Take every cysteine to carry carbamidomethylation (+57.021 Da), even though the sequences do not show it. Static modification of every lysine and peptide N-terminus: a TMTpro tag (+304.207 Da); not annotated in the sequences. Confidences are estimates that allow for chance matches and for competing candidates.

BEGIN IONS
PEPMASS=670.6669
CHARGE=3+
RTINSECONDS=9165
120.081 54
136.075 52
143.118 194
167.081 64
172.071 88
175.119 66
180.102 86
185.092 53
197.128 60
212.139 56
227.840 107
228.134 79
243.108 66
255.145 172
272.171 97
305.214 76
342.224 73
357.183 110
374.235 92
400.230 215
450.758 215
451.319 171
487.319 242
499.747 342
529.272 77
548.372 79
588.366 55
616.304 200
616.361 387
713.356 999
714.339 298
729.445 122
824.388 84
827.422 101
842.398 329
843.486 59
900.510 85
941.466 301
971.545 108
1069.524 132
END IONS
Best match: S(ph)LELNGAVEPSEGAPR [0.99]
PTMs: phosphorylation on S1
Molecular formula: C76[13C]7H138N21[15N]2O32P
Calculated mass: 2008.9791 Da
Explained intensity: 74%
Backbone bonds with an ion: 11 of 15
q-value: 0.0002
Protein match: Striatin-4 (STRN4, Q9NRL3)
Location: 206-221
Observed mass: 2008.979 Da
Residues the ladder does not order: S1-E3, G6-A7, G13-A14
Peak identities:
- 167.081: internal PS-H2O
- 172.071: internal NG
- 175.119: y1
- 185.092: internal PS
- 228.134: internal LN
- 243.108: internal NGA
- 255.145: y2-NH3
- 272.171: y2
- 305.214: whole tag
- 357.183: y7++
- 400.230: y4
- 487.319: b2-H3PO4
- 529.272: y5
- 616.304: y6
- 616.361: b3-H3PO4
- 713.356: y7
- 714.339: b3
- 729.445: b4-H3PO4
- 824.388: y8-H2O
- 827.422: b4
- 842.398: y8
- 843.486: b5-H3PO4
- 900.510: b6-H3PO4
- 941.466: b5
- 971.545: b7-H3PO4
- 1069.524: b7

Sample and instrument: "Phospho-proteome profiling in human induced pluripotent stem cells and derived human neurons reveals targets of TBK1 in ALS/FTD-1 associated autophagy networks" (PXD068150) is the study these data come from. The material is from Homo sapiens. Sample conditions: method: TMTpro 18-plex, Orbitrap HCD MS2. Proteins were digested with trypsin. Fragmented using HCD.